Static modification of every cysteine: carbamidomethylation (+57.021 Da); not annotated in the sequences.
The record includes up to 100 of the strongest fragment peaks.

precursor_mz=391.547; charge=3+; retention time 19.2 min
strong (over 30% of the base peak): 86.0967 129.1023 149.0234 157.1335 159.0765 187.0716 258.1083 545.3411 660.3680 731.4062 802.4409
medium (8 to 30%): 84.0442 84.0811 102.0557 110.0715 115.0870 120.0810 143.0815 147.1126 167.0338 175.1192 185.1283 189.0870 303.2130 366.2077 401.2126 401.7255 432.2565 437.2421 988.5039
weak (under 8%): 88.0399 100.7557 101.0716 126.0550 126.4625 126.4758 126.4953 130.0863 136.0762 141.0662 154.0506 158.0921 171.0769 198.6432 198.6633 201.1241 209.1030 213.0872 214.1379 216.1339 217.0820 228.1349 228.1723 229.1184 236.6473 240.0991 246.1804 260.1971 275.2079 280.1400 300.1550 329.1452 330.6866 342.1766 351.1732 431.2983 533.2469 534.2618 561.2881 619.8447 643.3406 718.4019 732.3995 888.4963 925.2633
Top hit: ALDAAADIEKR
How sure: high, 99%
Other contenders: none
Modified residues: none | Molecular formula: C49H85N15O18 | Theoretical neutral mass: 1171.6197 Da | Backbone bonds with an ion: 9 of 10 | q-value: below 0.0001 | Taxon: Sordaria macrospora | Precursor neutral mass: 1171.619 Da | Residues whose order the peaks leave open: A1-L2
Labelled peaks: y1 (175.1192); y2 (303.2130); y3 (432.2565); y4 (545.3411); y5 (660.3680); y5^2+ (330.6866); y6 (731.4062); y6^2+ (366.2077); y7 (802.4409); y7^2+ (401.7255); y8^2+ (437.2421); y9 (988.5039); b2 (185.1283); b3 (300.1550); y1-17 (158.0921); y5-17 (643.3406); a2 (157.1335); int. AA-28 (115.0870); int. AA (143.0815); int. DA-28 (159.0765); int. DA (187.0716); int. LD-28 (201.1241); int. LD (229.1184); int. DAA (258.1083); int. DAAA (329.1452); imm(E-18) (84.0442); imm(K-17) (84.0811); imm(L/I) (86.0967); imm(D) (88.0399); imm(E) (102.0557)

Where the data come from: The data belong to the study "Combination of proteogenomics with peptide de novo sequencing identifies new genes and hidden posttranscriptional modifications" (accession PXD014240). Sample species: Sordaria macrospora. Sample details: strain: R19027 (wild type); genotype: wild type; genome: PRJNA391581; material: mycelium; time: 7 days; medium: BMM liquid medium; method: trypsin digestion, pH 8. Proteolytic enzyme: trypsin.